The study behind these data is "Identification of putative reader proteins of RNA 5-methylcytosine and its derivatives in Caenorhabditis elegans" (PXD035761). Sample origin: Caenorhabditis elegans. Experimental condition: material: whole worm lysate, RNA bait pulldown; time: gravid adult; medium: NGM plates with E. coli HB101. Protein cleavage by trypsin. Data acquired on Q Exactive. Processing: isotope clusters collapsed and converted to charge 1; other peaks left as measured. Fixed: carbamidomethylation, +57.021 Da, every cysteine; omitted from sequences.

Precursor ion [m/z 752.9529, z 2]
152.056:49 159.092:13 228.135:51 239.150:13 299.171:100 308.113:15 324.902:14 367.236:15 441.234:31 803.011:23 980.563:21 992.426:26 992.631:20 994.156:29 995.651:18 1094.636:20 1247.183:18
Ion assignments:
- 980.563: y8
- 228.135: b2
- 299.171: b3
Sequences that fit:
* INAILTTYEILLK, 0.90
Calculated mass: 1503.8912 Da
Error: +0.0 ppm
Share of listed intensity explained: 36%
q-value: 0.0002
From protein: Chromodomain-helicase-DNA-binding protein 1 (chd-1, O17909)
Position in protein: 510-522
Organism: Caenorhabditis elegans
Precursor neutral mass: 1503.891 Da